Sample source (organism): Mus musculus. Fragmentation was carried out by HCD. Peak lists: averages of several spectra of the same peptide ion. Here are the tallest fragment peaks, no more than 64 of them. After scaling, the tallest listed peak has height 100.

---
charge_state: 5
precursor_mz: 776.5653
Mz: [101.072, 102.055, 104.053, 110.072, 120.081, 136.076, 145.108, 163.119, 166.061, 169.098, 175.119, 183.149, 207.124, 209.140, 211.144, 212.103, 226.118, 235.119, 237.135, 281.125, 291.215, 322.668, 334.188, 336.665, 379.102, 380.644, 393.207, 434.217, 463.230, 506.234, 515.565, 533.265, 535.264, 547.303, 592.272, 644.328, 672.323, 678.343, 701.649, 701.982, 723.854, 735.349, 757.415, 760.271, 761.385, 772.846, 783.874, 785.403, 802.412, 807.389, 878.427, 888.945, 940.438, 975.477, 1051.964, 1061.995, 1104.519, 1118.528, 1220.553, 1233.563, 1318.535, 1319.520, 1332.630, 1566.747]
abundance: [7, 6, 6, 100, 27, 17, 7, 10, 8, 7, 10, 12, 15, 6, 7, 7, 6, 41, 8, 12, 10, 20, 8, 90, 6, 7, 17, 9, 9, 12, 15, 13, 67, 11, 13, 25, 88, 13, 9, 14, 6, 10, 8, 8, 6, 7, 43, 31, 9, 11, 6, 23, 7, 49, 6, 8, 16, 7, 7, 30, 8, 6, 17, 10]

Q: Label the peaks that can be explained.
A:
101.072 → immonium Q
102.055 → immonium E
104.053 → immonium M
110.072 → immonium H
120.081 → immonium F
145.108 → intact tag
169.098 → int PA
175.119 → y(1)
183.149 → int IP-CO
207.124 → int PH-CO
209.140 → int HV-CO
211.144 → int IP
212.103 → int PN
235.119 → int PH
237.135 → int HV
334.188 → int PHV
336.665 → b(5)^2+
379.102 → int PNS[Phospho]
393.207 → b(6)^2+
434.217 → y(3)
463.230 → int PHVE
515.565 → b(12)^3+
533.265 → b(9)-H3PO4^2+
535.264 → b(4)
547.303 → y(4)
592.272 → int PHVEE
644.328 → a(5)
672.323 → b(5)
678.343 → y(5)
701.649 → b(17)^3+
701.982 → b(17)^3+ isotope
723.854 → b(12)-H3PO4^2+
735.349 → y(12)^2+
757.415 → a(6)
772.846 → b(12)^2+
783.874 → y(13)^2+
785.403 → b(6)
807.389 → y(6)
878.427 → y(7)
888.945 → y(15)^2+
975.477 → y(8)
1051.964 → b(17)^2+
1061.995 → y(18)^2+
1104.519 → y(9)
1118.528 → y(19)^2+
1233.563 → y(10)
1332.630 → y(11)
1566.747 → y(13)

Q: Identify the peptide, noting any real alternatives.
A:
1. [iTRAQ4plex]-FGGEHIPNS[Phospho]PFHVLAC[Carbamidomethyl]DPLPHVEEPAEMLQMR 99%